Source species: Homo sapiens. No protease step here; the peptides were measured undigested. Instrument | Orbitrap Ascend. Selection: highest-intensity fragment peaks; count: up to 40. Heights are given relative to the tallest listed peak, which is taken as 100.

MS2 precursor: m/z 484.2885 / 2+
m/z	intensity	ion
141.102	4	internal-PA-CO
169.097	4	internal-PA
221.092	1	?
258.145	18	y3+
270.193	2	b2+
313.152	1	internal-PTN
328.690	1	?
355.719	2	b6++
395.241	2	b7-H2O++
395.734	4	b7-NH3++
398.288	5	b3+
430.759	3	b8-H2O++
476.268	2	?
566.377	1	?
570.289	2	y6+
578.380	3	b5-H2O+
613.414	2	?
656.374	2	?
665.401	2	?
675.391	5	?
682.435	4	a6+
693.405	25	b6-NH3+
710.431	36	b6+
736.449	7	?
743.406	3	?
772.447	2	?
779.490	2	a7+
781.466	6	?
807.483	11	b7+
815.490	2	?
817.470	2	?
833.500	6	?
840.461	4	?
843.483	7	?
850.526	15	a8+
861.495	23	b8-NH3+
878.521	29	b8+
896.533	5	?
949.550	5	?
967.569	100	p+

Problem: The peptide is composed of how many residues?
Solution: It has 9 residues.

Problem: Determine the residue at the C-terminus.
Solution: The residue is alanine (A).

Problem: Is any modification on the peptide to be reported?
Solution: No.

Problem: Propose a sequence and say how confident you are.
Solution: RLKPTNPAA [very high]

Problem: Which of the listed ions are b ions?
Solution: b2, b3, b6, b7 and b8.

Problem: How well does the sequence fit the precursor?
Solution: Against the calculated m/z of 484.2878, the error is +1.4 ppm.

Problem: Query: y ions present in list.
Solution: y3 and y6.

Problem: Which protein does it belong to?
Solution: Nuclear pore complex protein Nup98-Nup96 (NUP98, P52948), residues 532 to 540.